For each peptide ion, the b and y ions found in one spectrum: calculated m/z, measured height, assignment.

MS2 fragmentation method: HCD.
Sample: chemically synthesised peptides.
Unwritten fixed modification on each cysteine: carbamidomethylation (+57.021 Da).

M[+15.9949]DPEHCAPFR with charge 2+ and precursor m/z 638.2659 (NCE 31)
175.119 6 y1
263.070 11 b2
360.122 1 b3
394.187 25 y6(2+)
419.240 12 y3
458.708 3 y7(2+)
489.165 2 b4
490.277 13 y4
507.235 100 y8(2+)
564.748 7 y9(2+)
626.224 3 b5
650.308 25 y5
786.255 2 b6
787.367 21 y6
857.292 4 b7
916.409 7 y7
1013.462 29 y8
1101.413 1 b9
1128.489 2 y9

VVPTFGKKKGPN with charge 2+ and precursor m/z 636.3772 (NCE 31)
133.061 1 y1
199.144 4 b2
230.114 1 y2
287.135 1 y3
415.230 1 y4
438.259 2 y8(2+)
488.782 3 y9(2+)
537.309 100 y10(2+)
543.325 1 y5
586.843 3 y11(2+)
671.420 1 y6
728.441 3 y7
875.510 3 y8
976.557 2 y9
1073.610 10 y10

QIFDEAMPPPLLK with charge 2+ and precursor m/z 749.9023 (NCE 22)
147.113 2 y1
242.150 14 b2
260.197 3 y2
389.218 4 b3
470.334 2 y4
504.245 3 b4
567.386 5 y5
629.331 2 y11(2+)
633.288 5 b5
664.439 100 y6
704.325 11 b6
795.480 22 y7
835.365 26 b7
866.517 14 y8
932.418 1 b8
995.559 7 y9
1110.586 7 y10
1239.608 2 b11
1257.655 22 y11
1352.692 2 b12

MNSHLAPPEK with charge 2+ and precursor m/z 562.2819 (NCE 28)
147.113 21 y1
246.091 13 b2
276.155 5 y2
327.655 1 b6(2+)
333.123 5 b3
373.208 17 y3
376.181 8 b7(2+)
396.224 21 y7(2+)
424.708 4 b8(2+)
439.740 30 y8(2+)
470.182 16 b4
470.261 100 y4
489.229 2 b9(2+)
496.762 25 y9(2+)
541.298 38 y5
583.266 27 b5
751.356 8 b7
791.441 12 y7
848.408 2 b8
878.473 20 y8
977.451 12 b9
992.516 9 y9

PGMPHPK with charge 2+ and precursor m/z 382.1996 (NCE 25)
147.113 42 y1
155.081 51 b2
244.166 86 y2
286.122 10 b3
478.277 37 y4
520.234 51 b5
609.318 13 y5
666.339 100 y6

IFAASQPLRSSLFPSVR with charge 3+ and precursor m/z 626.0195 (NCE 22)
175.119 1 y1
261.160 24 b2
332.197 7 b3
403.232 2 y7(2+)
403.234 2 b4
458.272 3 y4
490.266 1 b5
524.799 1 y9(2+)
536.301 2 b10(2+)
579.817 1 b11(2+)
605.341 3 y5
618.325 2 b6
629.867 7 y11(2+)
636.359 1 b12(2+)
693.896 5 y12(2+)
737.412 18 y13(2+)
772.931 21 y14(2+)
808.449 100 y15(2+)
881.984 18 y16(2+)
892.489 1 y8

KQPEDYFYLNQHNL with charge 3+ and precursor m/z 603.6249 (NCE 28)
132.102 23 y1
246.145 7 y2
257.161 6 b2
313.156 7 y5(2+)
369.698 13 y6(2+)
381.177 7 b6(2+)
383.204 50 y3
451.230 11 y7(2+)
454.711 7 b7(2+)
511.262 13 y4
536.243 6 b8(2+)
598.283 33 b5
625.305 100 y5
738.389 80 y6
761.346 94 b6
839.386 10 b13(2+)
901.453 58 y7
908.415 97 b7
1048.521 5 y8
1071.478 43 b8

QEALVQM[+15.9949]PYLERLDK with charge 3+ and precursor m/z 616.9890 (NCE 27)
147.113 16 y1
258.108 13 b2
329.146 5 b3
517.287 15 y8(2+)
590.805 28 y9(2+)
654.834 45 y10(2+)
660.367 5 y5
704.369 100 y11(2+)
760.911 18 y12(2+)
773.452 16 y6
796.429 42 y13(2+)
860.951 7 y14(2+)
1033.568 55 y8

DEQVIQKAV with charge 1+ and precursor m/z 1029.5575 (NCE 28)
317.218 16 y3
373.135 71 b3
445.277 25 y4
472.204 100 b4
558.361 11 y5
585.288 54 b5
912.479 72 b8

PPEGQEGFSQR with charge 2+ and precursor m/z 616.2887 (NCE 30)
175.119 7 y1
195.113 3 b2
303.178 2 y2
324.155 5 b3
381.177 1 b4
390.210 5 y3
509.235 3 b5
519.236 1 y9(2+)
537.278 2 y4
567.762 100 y10(2+)
594.299 19 y5
638.278 4 b6
695.299 2 b7
723.342 11 y6
842.368 3 b8
851.401 4 y7
908.422 32 y8
929.400 1 b9
1037.465 22 y9
1057.458 2 b10
1134.517 32 y10

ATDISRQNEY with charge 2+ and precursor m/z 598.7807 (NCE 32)
173.092 29 b2
182.081 26 y1
288.119 35 b3
311.124 1 y2
401.203 2 b4
425.167 2 y3
443.723 2 b8(2+)
488.235 1 b5
508.244 3 b9(2+)
644.336 10 b6
709.326 14 y5
772.395 7 b7
796.358 100 y6
886.438 19 b8
909.442 40 y7
1015.480 19 b9
1024.469 83 y8
1125.517 5 y9